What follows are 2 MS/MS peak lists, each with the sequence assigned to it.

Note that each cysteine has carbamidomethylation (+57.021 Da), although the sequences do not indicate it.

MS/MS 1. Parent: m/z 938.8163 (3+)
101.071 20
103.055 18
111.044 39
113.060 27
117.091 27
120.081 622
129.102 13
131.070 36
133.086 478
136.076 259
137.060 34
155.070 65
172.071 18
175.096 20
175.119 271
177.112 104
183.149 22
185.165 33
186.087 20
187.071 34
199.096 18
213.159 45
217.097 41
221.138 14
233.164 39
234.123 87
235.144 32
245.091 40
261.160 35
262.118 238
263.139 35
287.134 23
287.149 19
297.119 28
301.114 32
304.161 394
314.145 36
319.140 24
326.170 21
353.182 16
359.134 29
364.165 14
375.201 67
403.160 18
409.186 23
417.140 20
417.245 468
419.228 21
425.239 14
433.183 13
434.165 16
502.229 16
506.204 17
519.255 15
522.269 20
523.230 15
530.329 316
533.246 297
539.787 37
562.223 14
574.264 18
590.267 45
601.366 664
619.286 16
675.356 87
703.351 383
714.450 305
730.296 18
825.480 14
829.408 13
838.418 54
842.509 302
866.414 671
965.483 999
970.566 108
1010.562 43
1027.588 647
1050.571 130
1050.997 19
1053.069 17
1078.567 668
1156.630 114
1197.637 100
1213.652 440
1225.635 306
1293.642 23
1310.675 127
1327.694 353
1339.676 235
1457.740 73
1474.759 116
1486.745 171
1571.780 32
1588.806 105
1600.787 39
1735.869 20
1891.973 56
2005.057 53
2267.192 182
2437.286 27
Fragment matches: 175.119 y1 +R, 304.161 y2 +E, 417.245 y3 +I, 530.329 y4 +L, 601.366 y5 +A, 714.450 y6 +I, 842.509 y7 +Q, 970.566 y8 +Q, 1027.588 y9 +G, 1156.630 y10 +E, 1213.652 y11 +G, 1327.694 y12 +N, 1474.759 y13 +F, 1588.806 y14 +N, 1735.869 y15 +F, 533.246 b4, 590.267 b5 +G, 703.351 b6 +I, 866.414 b7 +Y, 965.483 b8 +V, 1078.567 b9 +L, 539.787 b9^2, 1225.635 b10 +F, 1339.676 b11 +N, 1486.745 b12 +F, 1600.787 b13 +N, 829.408 b14^2 +G, 287.134 y2-NH3, 825.480 y7-NH3, 1010.562 y9-NH3, 1310.675 y12-NH3, 1457.740 y13-NH3, 1571.780 y14-NH3, 287.149 b2-NH3, 675.356 a6, 838.418 a7, 1050.571 a9, 1197.637 a10, 172.071 internal-NG, 185.165 internal-VL-CO, 186.087 internal-GQ, 187.071 internal-GE, 213.159 internal-VL, 233.164 internal-LF-CO, 234.123 internal-FN-CO, 235.144 internal-YV-CO, 261.160 internal-LF, 262.118 internal-FN, 263.139 internal-YV, 301.114 internal-NGE, 314.145 internal-GQQ, 319.140 internal-FNG, 375.201 internal-LFN, 409.186 internal-FNF, 433.183 internal-NFNG, 434.165 internal-FNDG, 522.269 internal-LFNF, 523.230 internal-FNFN, 101.071 imm. Q, 120.081 imm. F, 136.076 imm. Y
ID: RFNDGIYVLFNFNGEGQQIALIER picked at isotope +1 [confident]
Protein's organism: Synechocystis sp.

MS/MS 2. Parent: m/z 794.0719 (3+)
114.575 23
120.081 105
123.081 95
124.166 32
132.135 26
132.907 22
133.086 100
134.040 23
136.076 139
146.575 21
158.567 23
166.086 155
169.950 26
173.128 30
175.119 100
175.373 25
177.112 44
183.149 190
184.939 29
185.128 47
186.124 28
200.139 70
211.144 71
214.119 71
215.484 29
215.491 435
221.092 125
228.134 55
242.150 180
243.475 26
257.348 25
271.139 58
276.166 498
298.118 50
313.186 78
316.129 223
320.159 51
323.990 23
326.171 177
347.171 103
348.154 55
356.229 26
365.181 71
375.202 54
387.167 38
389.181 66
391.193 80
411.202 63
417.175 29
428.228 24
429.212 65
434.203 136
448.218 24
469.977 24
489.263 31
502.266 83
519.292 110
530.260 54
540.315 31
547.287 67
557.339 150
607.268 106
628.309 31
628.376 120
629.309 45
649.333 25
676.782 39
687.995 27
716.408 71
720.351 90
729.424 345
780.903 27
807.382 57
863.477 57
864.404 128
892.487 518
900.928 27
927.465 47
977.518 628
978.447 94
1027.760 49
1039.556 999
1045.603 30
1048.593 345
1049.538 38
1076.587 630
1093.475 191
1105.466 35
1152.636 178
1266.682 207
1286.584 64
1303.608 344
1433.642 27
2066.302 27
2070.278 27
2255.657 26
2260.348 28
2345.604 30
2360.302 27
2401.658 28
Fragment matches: 175.119 y1 +R, 276.166 y2 +T, 391.193 y3 +D, 607.268 y5 +TD, 720.351 y6 +I, 807.382 y7 +S, 864.404 y8 +G, 978.447 y9 +N, 1093.475 y10 +D, 1303.608 y12 +PL, 716.408 b6, 863.477 b7 +F, 977.518 b8 +N, 489.263 b8^2, 1076.587 b9 +V, 1286.584 y12-NH3, 1048.593 a9, 326.171 internal-PLD, 120.081 imm. F
ID: VFVRVDFNVPLDNGSITDDTR picked at isotope +1 [confident]
Protein's organism: Synechocystis sp.

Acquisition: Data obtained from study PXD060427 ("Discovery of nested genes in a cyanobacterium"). The sample is from Synechocystis sp. PCC 6803. The study combined ribosome profiling and deep proteomics to identify nested genes in the cyanobacterium Synechocystis sp. PCC 6803. FLAG-tagged proteins, including nested-gene products and their host-gene products, with sfGFP-FLAG as control, were expressed from a rhamnose-inducible plasmid and subjected to anti-FLAG co-immunoprecipitation in triplicate. High-density culture, rhamnose induction 24 h, bead lysis, DDM solubilisation, anti-FLAG M2 co-IP, FLAG peptide elution; Lys-C/trypsin digestion, StageTip cleanup; EASY-nLC 1200 C18 36 min gradient, Q Exactive HF DDA top7 HCD. Digestion was done with trypsin. Spectrometer: Q Exactive HF. These are deconvoluted peaks, so an ion of higher charge, the precursor included, can appear at its 1+ m/z.